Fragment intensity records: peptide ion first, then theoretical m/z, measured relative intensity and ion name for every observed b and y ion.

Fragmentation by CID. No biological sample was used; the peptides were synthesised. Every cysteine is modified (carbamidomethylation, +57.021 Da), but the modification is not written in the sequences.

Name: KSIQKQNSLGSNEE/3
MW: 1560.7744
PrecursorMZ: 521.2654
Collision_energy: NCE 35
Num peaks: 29
148.060 1 y1
216.134 1 b2
229.142 1 b4++
277.103 1 y2
293.190 1 b5++
329.218 1 b3
357.219 1 b6++
391.146 1 y3
414.240 1 b7++
457.277 2 b4
457.756 2 b8++
478.178 1 y4
514.298 6 b9++
535.199 1 y5
542.809 4 b10++
553.260 1 y10++
585.372 1 b5
586.325 3 b11++
617.289 1 y11++
643.347 17 b12++
648.284 1 y6
673.831 1 y12++
707.868 100 b13++
735.316 1 y7
827.473 1 b7
849.358 1 y8
914.505 1 b8
977.417 1 y9
1105.512 1 y10

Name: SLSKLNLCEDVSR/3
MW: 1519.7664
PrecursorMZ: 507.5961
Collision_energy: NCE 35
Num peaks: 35
175.119 1 y1
201.123 16 b2
238.627 1 y4++
262.151 5 y2
265.171 1 b5++
288.155 1 b3
303.148 1 y5++
322.192 1 b6++
361.219 5 y3
378.734 4 b7++
383.163 8 y6++
416.250 1 b4
439.705 4 y7++
458.750 8 b8++
476.246 11 y4
523.271 3 b9++
529.334 1 b5
553.269 1 y9++
580.784 2 b10++
605.289 21 y5
617.316 3 y10++
630.319 1 b11++
643.377 3 b6
660.832 100 y11++
673.835 1 b12++
717.375 2 y12++
756.461 4 b7
765.320 6 y6
878.404 1 y7
916.492 1 b8
992.447 1 y8
1045.535 1 b9
1105.531 1 y9
1160.562 1 b10
1233.626 1 y10

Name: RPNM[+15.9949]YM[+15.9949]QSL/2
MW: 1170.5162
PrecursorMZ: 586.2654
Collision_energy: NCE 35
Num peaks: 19
219.134 6 y2
254.161 7 b2
258.123 1 b4++
339.655 1 b5++
347.193 4 y3
368.204 1 b3
413.173 4 b6++
477.202 14 b7++
494.228 3 y4
515.240 4 b4
520.718 100 b8++
657.291 2 y5
678.303 6 b5
804.327 1 y6
825.338 16 b6
918.370 5 y7
953.397 17 b7
1015.422 1 y8
1040.429 3 b8

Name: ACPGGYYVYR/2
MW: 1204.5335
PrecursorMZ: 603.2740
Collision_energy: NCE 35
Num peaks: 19
175.119 1 y1
232.075 16 b2
329.128 1 b3
338.182 1 y2
382.192 1 y5++
386.149 2 b4
437.251 1 y3
439.214 1 y7++
443.171 1 b5
487.740 100 y8++
567.755 2 y9++
600.314 1 y4
763.377 2 y5
769.297 1 b7
820.399 4 y6
868.366 2 b8
877.420 3 y7
974.473 99 y8
1031.429 1 b9

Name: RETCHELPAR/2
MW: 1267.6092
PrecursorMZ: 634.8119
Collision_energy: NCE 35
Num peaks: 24
246.156 2 y2
286.151 2 b2
342.648 4 b5++
343.209 15 y3
361.701 3 y6++
387.199 1 b3
407.169 11 b6++
441.716 1 y7++
456.293 100 y4
463.711 12 b7++
492.240 1 y8++
512.237 4 b8++
547.229 6 b4
547.756 6 b9++
556.761 6 y9++
585.336 12 y5
684.288 16 b5
722.394 13 y6
813.331 70 b6
882.425 7 y7
926.415 59 b7
983.473 11 y8
1094.505 21 b9
1112.515 17 y9

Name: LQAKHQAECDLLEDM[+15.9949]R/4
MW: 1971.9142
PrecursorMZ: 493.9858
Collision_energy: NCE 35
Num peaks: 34
175.119 1 y1
219.094 1 y3++
221.145 1 b4++
283.616 4 y4++
289.674 1 b5++
313.187 1 b3
322.154 3 y2
340.158 16 y5++
394.517 5 b10+++
396.700 1 y6++
432.212 13 b11+++
437.181 11 y3
441.282 1 b4
453.743 1 b8++
454.213 1 y7++
469.906 33 b12+++
533.759 1 b9++
554.252 1 y13+++
566.224 44 y4
577.931 1 y14+++
578.341 1 b5
591.272 29 b10++
620.617 1 y15+++
634.268 1 y10++
647.814 100 b11++
679.308 12 y5
704.356 21 b12++
706.399 1 b6
766.827 1 y12++
768.877 1 b13++
777.437 1 b7
792.392 1 y6
826.391 1 b14++
906.479 1 b8

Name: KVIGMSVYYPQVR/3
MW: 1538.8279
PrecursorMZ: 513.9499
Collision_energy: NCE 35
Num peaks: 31
171.131 2 b3++
175.119 4 y1
228.171 1 b2
250.153 19 y4++
265.162 1 b5++
274.187 3 y2
331.685 19 y5++
341.255 3 b3
358.212 5 b7++
398.276 1 b4
402.246 4 y3
413.216 25 y6++
439.744 20 b8++
462.751 4 y7++
499.299 100 y4
521.276 5 b9++
529.317 6 b5
600.298 3 y10++
616.349 7 b6
633.831 3 b11++
656.840 2 y11++
662.362 29 y5
683.365 5 b12++
706.374 6 y12++
715.417 29 b7
825.425 18 y6
878.480 14 b8
924.494 1 y7
1011.526 1 y8
1041.544 6 b9
1138.597 1 b10

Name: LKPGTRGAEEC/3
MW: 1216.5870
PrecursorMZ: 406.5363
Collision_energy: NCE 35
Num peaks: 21
170.123 1 b3++
179.048 16 y1
242.186 7 b2
308.091 2 y2
327.208 1 b6++
339.239 1 b3
355.719 1 b7++
391.238 6 b8++
437.134 1 y3
440.185 1 y8++
455.759 13 b9++
488.711 18 y9++
497.308 1 b5
508.171 1 y4
520.280 100 b10++
552.759 1 y10++
565.192 1 y5
653.409 1 b6
710.431 1 b7
721.293 1 y6
781.468 1 b8

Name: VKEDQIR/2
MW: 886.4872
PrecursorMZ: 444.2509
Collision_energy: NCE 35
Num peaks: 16
175.119 31 y1
228.171 38 b2
266.148 2 y4++
288.203 3 y2
300.653 1 b5++
330.669 10 y5++
357.195 49 b6++
357.213 49 b3
394.717 1 y6++
416.262 15 y3
472.240 1 b4
531.289 79 y4
600.299 2 b5
660.331 100 y5
713.383 26 b6
788.426 1 y6

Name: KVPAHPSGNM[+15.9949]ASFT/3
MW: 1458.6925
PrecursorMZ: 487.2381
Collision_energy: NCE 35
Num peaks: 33
163.115 1 b3++
228.171 5 b2
267.134 18 y2
267.163 18 b5++
315.690 1 b6++
325.223 1 b3
354.166 3 y3
359.206 2 b7++
387.716 1 b8++
396.261 1 b4
425.203 1 y4
444.738 3 b9++
518.256 7 b10++
532.727 1 y10++
533.319 17 b5
553.774 19 b11++
568.245 1 y11++
572.238 1 y5
597.290 71 b12++
630.372 1 b6
666.306 2 y13++
670.824 100 b13++
686.281 1 y6
717.404 1 b7
743.303 1 y7
774.426 1 b8
830.335 1 y8
888.469 1 b9
927.388 1 y9
1035.504 1 b10
1064.447 1 y10
1193.573 1 b12
1232.536 1 y12